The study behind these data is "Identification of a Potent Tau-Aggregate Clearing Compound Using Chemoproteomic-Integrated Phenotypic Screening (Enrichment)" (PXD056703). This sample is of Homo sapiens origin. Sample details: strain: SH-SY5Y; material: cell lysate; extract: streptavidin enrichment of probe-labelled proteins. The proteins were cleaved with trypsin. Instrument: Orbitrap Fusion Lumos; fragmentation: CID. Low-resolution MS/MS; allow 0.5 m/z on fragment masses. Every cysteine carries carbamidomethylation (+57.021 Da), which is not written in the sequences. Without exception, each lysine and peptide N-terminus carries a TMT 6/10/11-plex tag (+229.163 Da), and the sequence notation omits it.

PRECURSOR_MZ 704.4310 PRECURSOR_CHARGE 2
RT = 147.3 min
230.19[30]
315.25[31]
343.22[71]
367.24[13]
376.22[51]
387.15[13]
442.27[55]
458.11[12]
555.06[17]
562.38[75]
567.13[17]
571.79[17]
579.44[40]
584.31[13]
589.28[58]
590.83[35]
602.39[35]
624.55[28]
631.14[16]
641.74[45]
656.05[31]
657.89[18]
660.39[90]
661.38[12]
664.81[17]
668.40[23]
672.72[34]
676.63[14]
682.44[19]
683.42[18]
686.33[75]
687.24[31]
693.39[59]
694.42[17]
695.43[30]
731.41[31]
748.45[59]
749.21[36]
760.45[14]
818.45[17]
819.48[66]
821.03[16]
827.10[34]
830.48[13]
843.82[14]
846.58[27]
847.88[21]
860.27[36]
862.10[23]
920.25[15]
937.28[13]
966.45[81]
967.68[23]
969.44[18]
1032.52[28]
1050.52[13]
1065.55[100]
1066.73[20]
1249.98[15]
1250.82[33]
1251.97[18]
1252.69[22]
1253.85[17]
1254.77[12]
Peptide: IVFAWWK, firm, 99%
Chemical formula: C67[13C]8H108N12[15N]2O12 | Theoretical neutral mass: 1406.8480 Da | Precursor mass error: -0.4 ppm | Share of listed intensity explained: 44% | Backbone bonds with an ion: 6 of 6 | Organism: Homo sapiens | Observed mass: 1406.847 Da | Stretches of unproven order: none
Peak annotations:
376.22 → y1
562.38 → y2
748.45 → y3
819.48 → y4
966.45 → y5
1065.55 → y6
343.22 → b1
442.27 → b2
589.28 → b3
660.39 → b4
846.58 → b5
1032.52 → b6
315.25 → a1
818.45 → a5
695.43 → precursor-H2O 2+
661.38 → b4 iso1
1066.73 → y6 iso1